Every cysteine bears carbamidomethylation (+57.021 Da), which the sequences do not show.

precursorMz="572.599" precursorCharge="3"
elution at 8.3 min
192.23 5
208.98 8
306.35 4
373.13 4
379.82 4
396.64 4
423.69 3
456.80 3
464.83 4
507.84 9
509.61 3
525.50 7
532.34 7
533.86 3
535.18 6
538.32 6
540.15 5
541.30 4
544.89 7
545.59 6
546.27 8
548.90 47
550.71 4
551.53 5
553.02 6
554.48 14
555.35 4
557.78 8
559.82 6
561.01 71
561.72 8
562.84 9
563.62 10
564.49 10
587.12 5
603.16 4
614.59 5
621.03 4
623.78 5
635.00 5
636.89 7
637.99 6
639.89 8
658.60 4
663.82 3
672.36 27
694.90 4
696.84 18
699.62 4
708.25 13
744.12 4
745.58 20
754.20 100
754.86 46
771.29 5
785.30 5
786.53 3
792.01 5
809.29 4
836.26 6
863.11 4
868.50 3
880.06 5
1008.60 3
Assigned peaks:
208.98,b2
373.13,y3
548.90,y14^3
672.36,b12^2
696.84,y12^2
708.25,y6
745.58,y13-18^2 or y13-17^2
754.20,y13^2
771.29,b14^2
809.29,b7
836.26,y7
Sequence: AHDENNQAKM[+31.9898]GDVVR [fairly high]
Modified residues: dioxidation on M10
Elemental formula: C67H110N24O27S
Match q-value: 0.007
Protein: Small ribosomal subunit protein uS17 (rpsQ, A0A2T5IP95)
Position in protein: 49-63
Taxon: Trichococcus patagoniensis
Observed mass: 1714.775 Da
Order taken from the database: E4-Q7, M10-D12

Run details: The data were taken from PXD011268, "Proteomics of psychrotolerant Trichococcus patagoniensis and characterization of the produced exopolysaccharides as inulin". The biological material was derived from Trichococcus patagoniensis. Peptides were generated by digestion with trypsin. How were the spectra acquired? On LTQ Orbitrap, using CID. Expect fragment mass errors of up to 0.5 m/z.